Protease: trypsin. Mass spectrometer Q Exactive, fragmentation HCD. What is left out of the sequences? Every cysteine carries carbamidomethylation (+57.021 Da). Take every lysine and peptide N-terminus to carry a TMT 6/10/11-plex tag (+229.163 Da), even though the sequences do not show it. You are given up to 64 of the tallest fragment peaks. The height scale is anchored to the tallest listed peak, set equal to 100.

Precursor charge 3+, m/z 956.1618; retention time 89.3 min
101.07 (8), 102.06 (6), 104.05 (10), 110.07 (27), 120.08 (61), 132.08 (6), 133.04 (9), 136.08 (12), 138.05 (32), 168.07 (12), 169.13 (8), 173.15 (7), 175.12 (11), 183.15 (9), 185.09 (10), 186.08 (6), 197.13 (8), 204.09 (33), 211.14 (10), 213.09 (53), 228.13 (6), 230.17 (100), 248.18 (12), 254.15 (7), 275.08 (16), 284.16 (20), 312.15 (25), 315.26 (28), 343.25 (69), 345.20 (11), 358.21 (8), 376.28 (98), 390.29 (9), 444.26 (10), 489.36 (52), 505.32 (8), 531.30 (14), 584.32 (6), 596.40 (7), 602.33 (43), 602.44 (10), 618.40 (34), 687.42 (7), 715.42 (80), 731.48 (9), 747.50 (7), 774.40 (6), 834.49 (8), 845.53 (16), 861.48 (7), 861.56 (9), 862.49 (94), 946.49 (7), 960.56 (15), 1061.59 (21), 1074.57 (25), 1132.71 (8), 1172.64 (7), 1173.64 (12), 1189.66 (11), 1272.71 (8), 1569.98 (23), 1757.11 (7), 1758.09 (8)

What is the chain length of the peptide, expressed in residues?
Number of residues: 21.

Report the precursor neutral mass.
The neutral mass is 2865.464 Da, from (m/z − 1.00728) × 3.

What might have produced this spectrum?
1) DVSALFPDVVNCMQTDNLELK (near certain)

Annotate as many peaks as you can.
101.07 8 imm Q
102.06 6 imm E
104.05 10 imm M
110.07 27 none
120.08 61 imm F
132.08 6 none
133.04 9 imm C(cam)
136.08 12 none
138.05 32 none
168.07 12 none
169.13 8 none
173.15 7 none
175.12 11 none
183.15 9 none
185.09 10 PD-CO internal
186.08 6 none
197.13 8 none
204.09 33 none
211.14 10 none
213.09 53 PD internal
228.13 6 NL internal
230.17 100 intact tag
248.18 12 none
254.15 7 none
275.08 16 NC internal
284.16 20 none
312.15 25 PDV internal
315.26 28 none
343.25 69 none
345.20 11 b1+
358.21 8 LFP internal
376.28 98 y1+
390.29 9 none
444.26 10 b2+
489.36 52 y2+
505.32 8 none
531.30 14 b3+
584.32 6 b4-H2O+
596.40 7 none
602.33 43 b4+
602.44 10 none
618.40 34 y3+
687.42 7 a5+
715.42 80 b5+
731.48 9 y4+
747.50 7 none
774.40 6 none
834.49 8 a6+
845.53 16 y5+
861.48 7 none
861.56 9 none
862.49 94 b6+
946.49 7 none
960.56 15 y6+
1061.59 21 none
1074.57 25 b8+
1132.71 8 none
1172.64 7 y8-NH3+
1173.64 12 b9+
1189.66 11 y8+
1272.71 8 b10+
1569.98 23 none
1757.11 7 none
1758.09 8 none

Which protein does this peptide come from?
AP complex subunit beta (AP1B1, A0A669C5R2), residues 63 to 83.

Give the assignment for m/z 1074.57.
m/z 1074.57 is due to b8+, that is, the first 8 residues (DVSALFPD), charge 1+.

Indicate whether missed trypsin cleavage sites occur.
No site was missed.